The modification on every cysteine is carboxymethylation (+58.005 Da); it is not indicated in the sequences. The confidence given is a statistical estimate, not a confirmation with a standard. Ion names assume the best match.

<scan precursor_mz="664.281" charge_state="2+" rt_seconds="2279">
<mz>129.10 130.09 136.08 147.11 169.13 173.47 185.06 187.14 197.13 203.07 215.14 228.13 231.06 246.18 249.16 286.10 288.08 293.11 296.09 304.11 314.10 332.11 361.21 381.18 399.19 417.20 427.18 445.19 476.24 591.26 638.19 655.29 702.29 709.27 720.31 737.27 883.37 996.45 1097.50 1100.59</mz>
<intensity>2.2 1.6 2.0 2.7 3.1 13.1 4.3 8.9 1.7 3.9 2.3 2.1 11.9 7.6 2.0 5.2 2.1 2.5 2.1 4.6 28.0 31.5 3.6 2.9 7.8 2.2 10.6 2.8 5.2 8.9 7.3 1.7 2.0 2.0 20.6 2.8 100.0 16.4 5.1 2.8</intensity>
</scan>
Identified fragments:
* 147.11 = y1 +K
* 246.18 = y2 +V
* 361.21 = y3 +D
* 476.24 = y4 +D
* 591.26 = y5 +D
* 720.31 = y6 +E
* 883.37 = y7 +Y
* 996.45 = y8 +I
* 1097.50 = y9 +T
* 231.06 = b2 +DD
* 332.11 = b3 +T
* 445.19 = b4 +I
* 129.10 = y1-H2O
* 130.09 = y1-NH3
* 702.29 = y6-H2O
* 314.10 = b3-H2O
* 427.18 = b4-H2O
* 203.07 = a2
* 304.11 = a3
* 417.20 = a4
* 187.14 = int(TI-CO)
* 197.13 = int(TI-H2O)
* 215.14 = int(TI)
* 293.11 = int(YE)
* 136.08 = imm. Y
Ranked matches:
  DDTIYEDDDVK - 0.99
Modifications: none
Monoisotopic mass: 1326.5463 Da
Intensity explained: 82%
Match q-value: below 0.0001
Species: Sus scrofa
Order not shown by the fragments: none

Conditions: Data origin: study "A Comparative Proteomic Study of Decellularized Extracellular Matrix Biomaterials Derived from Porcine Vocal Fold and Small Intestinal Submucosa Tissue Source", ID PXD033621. Organism(s): Sus scrofa. Proteins were cut into peptides with trypsin. These spectra were measured on Orbitrap Fusion.